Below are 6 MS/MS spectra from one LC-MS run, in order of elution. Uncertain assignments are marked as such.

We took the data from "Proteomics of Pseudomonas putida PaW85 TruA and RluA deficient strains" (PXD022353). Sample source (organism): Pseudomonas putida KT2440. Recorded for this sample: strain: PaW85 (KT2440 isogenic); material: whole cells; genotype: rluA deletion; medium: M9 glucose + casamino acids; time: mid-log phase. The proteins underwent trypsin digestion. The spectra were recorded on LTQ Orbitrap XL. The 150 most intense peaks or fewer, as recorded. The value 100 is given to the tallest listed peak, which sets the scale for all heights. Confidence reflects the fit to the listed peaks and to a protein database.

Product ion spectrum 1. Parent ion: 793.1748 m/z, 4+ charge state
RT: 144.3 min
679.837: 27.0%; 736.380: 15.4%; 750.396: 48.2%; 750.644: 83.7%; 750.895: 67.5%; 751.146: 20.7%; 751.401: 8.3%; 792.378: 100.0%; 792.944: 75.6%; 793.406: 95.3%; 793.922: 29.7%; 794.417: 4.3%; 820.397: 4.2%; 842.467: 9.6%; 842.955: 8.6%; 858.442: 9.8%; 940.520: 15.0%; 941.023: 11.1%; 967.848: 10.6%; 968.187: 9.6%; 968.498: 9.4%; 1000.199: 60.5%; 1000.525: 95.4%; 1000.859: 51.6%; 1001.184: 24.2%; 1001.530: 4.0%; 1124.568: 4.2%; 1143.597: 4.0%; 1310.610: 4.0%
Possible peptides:
#1 GIPSSVEYRDGKPVVLLGPFPTREEAQAR isolated at M+1 | toss-up, 60%
#2 something else | toss-up, 40%
Fragment ions: 679.837 y12++, 736.380 y13++, 750.396 y27++++, 750.644 y27++++ isotope, 750.895 y27++++ 2nd isotope, 751.146 y27++++ 3rd isotope, 842.467 y15++, 940.520 y17++, 941.023 y17++ isotope, 967.848 y26+++, 968.187 y26+++ isotope, 1000.199 y27+++, 1000.525 y27+++ isotope, 1000.859 y27+++ 2nd isotope

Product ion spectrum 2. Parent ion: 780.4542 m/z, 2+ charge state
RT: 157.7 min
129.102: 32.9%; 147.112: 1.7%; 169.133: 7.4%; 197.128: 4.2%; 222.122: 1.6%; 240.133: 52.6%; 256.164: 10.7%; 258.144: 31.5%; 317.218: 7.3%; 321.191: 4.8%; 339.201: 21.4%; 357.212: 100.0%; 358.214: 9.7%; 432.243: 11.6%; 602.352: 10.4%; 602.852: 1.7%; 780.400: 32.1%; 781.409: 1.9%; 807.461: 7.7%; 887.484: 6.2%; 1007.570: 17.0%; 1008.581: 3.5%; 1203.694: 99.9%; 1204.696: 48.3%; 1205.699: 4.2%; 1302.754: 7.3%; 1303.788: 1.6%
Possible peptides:
#1 EKVPVSIYLVN[Deamidated]GIK | near certain, 98%
Matched intensity: 89%; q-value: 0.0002; Source protein: RNA-binding protein Hfq (hfq, Q88DD3); Residues the ladder does not order: E1-K2, P4-V5, S6-I7, Y8-V10, G12-I13
Fragment ions: 129.102 y1-H2O, 147.112 y1, 169.133 int. VP-CO, 197.128 int. VP, 240.133 b2-H2O, 258.144 b2, 317.218 y3, 339.201 b3-H2O, 357.212 b3, 358.214 b3 isotope, 432.243 y4, 602.352 y11++, 602.852 y11++ isotope, 807.461 y7, 1007.570 y9, 1008.581 y9 isotope, 1203.694 y11, 1204.696 y11 isotope, 1205.699 y11 2nd isotope, 1302.754 y12

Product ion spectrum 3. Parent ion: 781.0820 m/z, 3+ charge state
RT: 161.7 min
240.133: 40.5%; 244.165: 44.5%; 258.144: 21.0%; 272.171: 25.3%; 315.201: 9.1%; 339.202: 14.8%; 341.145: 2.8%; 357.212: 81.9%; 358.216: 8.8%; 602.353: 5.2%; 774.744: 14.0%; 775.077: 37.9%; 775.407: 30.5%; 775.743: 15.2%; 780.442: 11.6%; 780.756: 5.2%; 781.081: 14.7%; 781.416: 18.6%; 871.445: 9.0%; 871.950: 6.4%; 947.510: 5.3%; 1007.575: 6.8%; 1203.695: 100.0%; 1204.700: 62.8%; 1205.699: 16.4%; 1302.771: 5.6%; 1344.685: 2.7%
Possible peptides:
#1 QQTIKPDGKPNWSLADFVAPK isolated at M+1 | very likely, 90%
Matched intensity: 29%; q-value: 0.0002; Source protein: Methionine synthase (metH, Q88KB5); Residues the ladder does not order: Q1-K5, P6-K9, P10-W12, S13-V18, P20-K21
Fragment ions: 244.165 y2, 315.201 y3, 341.145 b3-NH3, 774.744 precursor-H2O+++, 775.077 precursor-NH3+++, 775.407 precursor-NH3+++ isotope, 775.743 precursor-NH3+++ 2nd isotope, 871.445 y16++, 871.950 y16++ isotope, 947.510 y9, 1344.685 y12

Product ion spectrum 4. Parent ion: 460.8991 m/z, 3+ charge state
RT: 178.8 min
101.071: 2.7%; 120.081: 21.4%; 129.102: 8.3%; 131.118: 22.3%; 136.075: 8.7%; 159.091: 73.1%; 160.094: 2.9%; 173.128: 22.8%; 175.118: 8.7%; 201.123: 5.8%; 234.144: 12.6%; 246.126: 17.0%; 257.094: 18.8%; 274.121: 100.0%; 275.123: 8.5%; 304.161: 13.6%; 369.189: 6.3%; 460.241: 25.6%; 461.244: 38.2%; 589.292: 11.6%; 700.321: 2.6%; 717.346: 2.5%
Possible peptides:
#1 SLFDSIQGLDER isolated at M+1 | very likely, 90%
Matched intensity: 21%; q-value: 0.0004; Source protein: Glycosyl transferase, group 2 family protein (PP_1792, Q88LY4); Residues the ladder does not order: S1-L2, F3-I6, G8-D10
Fragment ions: 101.071 Imm-Q, 120.081 Imm-F, 173.128 a2, 175.118 y1, 201.123 b2, 304.161 y2, 589.292 y5, 700.321 y6-NH3, 717.346 y6

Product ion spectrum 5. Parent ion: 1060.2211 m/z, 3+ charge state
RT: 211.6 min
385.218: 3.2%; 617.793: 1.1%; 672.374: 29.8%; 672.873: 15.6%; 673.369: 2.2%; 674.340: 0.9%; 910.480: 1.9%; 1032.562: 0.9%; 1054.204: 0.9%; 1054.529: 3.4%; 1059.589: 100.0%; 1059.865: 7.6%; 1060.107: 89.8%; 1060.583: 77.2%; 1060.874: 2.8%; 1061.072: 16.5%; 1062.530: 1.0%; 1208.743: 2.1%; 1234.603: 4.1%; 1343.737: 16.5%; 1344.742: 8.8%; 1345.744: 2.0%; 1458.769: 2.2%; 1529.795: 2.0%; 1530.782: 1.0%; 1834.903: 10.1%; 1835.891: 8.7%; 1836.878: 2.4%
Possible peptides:
#1 KIATGEYDALGDISTLADPGVVQHLIDTHK isolated at M+1 | toss-up, 40%
#2 KIATAEYDGLGDISTLADPGVVQHLIDTHK isolated at M+1 | long shot, 15%
#3 something else | toss-up, 45%
The evidence is split between these peptides.
Fragment ions for the leading candidate: 385.218 y3, 617.793 b12++, 672.374 y12++, 672.873 y12++ isotope, 673.369 y12++ 2nd isotope, 674.340 b13++, 1054.204 precursor-NH3+++, 1062.530 b10, 1234.603 b12, 1343.737 y12, 1344.742 y12 isotope, 1345.744 y12 2nd isotope, 1458.769 y13, 1529.795 y14, 1834.903 b18, 1835.891 b18 isotope

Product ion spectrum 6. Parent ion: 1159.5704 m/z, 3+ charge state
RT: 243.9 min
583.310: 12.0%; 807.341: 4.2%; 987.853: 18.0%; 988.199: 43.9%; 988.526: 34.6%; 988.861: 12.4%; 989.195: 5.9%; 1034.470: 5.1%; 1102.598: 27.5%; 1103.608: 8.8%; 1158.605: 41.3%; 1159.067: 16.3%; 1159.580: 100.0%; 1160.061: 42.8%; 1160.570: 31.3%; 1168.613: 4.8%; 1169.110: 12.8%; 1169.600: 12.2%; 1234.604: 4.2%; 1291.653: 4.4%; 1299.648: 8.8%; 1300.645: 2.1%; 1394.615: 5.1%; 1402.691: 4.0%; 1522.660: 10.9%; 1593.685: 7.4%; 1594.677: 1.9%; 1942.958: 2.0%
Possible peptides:
#1 WVLTAGLGGM[Oxidation]GGAQPLAATLAGAC[Carbamidomethyl]SLNIEC[Carbamidomethyl]QQSR isolated at M+2 | toss-up, 60%
#2 something else | toss-up, 40%
Fragment ions: 807.341 y6, 1034.470 y8, 1234.604 y10, 1394.615 y11, 1522.660 y13, 1593.685 y14, 1594.677 y14 isotope